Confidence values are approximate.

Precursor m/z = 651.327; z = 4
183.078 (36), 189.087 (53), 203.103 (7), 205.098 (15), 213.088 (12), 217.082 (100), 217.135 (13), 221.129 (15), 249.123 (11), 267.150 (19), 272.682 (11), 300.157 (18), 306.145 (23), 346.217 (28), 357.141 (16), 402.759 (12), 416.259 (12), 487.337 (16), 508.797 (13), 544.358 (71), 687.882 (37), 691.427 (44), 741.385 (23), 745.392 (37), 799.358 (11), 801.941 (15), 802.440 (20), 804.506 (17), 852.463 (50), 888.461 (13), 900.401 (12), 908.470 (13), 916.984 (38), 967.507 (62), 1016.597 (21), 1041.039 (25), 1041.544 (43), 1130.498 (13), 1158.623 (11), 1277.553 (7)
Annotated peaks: a2 at 189.087; internal-GF at 205.098; internal-DP at 213.088; b2 at 217.082; internal-FT-CO at 221.129; internal-FT at 249.123; y5²⁺ at 272.682; internal-TGF at 306.145; y6²⁺ at 346.217; b4-H2O at 357.141; y7²⁺ at 402.759; y4 at 487.337; y9²⁺ at 508.797; y5 at 544.358; y12²⁺ at 687.882; y6 at 691.427; y13²⁺ at 745.392; y14²⁺ at 801.941; y14²⁺ 13C at 802.440; y7 at 804.506; y15²⁺ at 852.463; y16-NH3²⁺ at 908.470; y16²⁺ at 916.984; y17²⁺ at 967.507; y9 at 1016.597; y18²⁺ at 1041.039; y18²⁺ 13C at 1041.544
Putative peptide: TDTGFFTETLDSRDPDIFGAIRK 0.99
PTMs: none
Chemical formula: C115H176N30O39
Matched intensity: 81%
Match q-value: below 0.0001
Taxon: Paracoccus denitrificans
Measured neutral mass: 2601.279 Da

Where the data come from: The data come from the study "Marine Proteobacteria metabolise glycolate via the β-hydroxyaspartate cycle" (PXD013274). The material is from Paracoccus denitrificans PD1222. The proteins underwent trypsin digestion. Acquired on Q Exactive.